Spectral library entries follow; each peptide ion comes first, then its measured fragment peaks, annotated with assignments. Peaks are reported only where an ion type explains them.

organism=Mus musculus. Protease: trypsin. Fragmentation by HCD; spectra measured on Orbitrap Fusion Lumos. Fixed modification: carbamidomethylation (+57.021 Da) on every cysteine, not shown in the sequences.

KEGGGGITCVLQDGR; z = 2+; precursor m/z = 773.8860
158.093   5% <y1-NH3> | 175.119   11% <y1> | 232.141   52% <y2> | 240.135   17% <b2-H2O>
258.146   5% <b2> | 347.170   9% <y3> | 475.229   11% <y4> | 571.321   14% <a7>
588.312   18% <y5> | 599.314   11% <b7> | 687.382   10% <y6> | 764.883   9% <precursor-H2O^2+>
765.374   9% <precursor-NH3^2+> | 847.411   21% <y7> | 930.438   12% <y8-H2O> | 948.461   55% <y8>
959.463   8% <b10> | 1061.531   12% <y9> | 1072.546   5% <b11> | 1118.559   16% <y10>
1175.585   16% <y11> | 1215.593   7% <y12-NH3> | 1232.610   22% <y12> | 1289.626   100% <y13>
1315.625   9% <b13> | 1400.662   12% <y14-H2O> | 1418.667   70% <y14>
Conf.: 99%

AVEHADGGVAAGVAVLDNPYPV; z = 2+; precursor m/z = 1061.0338
136.076   11% <imm(Y)> | 171.113   5% <b2> | 215.139   100% <y2> | 228.135   5% <internal GVA>
230.077   3% <internal DN> | 233.129   17% <internal PY-CO> | 261.125   8% <internal PY> | 343.163   8% <internal LDN>
375.169   6% <internal NPY> | 437.216   7% <b4> | 475.261   5% <y4> | 489.739   4% <b11^2+>
508.255   9% <b5> | 518.250   15% <b12^2+> | 567.784   11% <b13^2+> | 603.300   16% <b14^2+>
623.282   10% <b6> | 680.311   5% <b7> | 737.329   19% <b8> | 808.394   11% <a9>
836.394   26% <b9> | 907.429   25% <b10> | 978.465   20% <b11> | 1035.489   30% <b12>
1134.556   21% <b13> | 1135.560   25% <b13 iso1> | 1205.594   23% <b14> | 1206.594   28% <b14 iso1>
1304.654   17% <b15> | 1305.665   19% <b15 iso1> | 1532.781   6% <b17> | 1646.811   7% <b18>
Conf.: 99%

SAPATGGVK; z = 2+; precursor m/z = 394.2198
129.103   42% <y1-H2O> | 130.087   22% <y1-NH3> | 131.082   93% <a2> | 141.103   33% <internal AP-CO>
147.113   32% <y1> | 159.077   14% <b2> | 169.098   27% <internal AP> | 216.098   12% <internal TGG>
246.181   7% <y2> | 252.135   5% <internal PAT-H2O> | 270.146   9% <internal PAT> | 287.135   5% <internal ATGG>
303.205   8% <y3> | 306.180   13% <y7-H2O^2+> | 315.184   69% <y7^2+> | 360.224   28% <y4>
384.189   19% <internal PATGG> | 443.265   6% <y5-H2O> | 461.273   67% <y5> | 483.257   10% <internal PATGGV>
514.300   12% <y6-H2O> | 532.309   100% <y6> | 611.350   5% <y7-H2O> | 629.360   60% <y7>
Conf.: 99%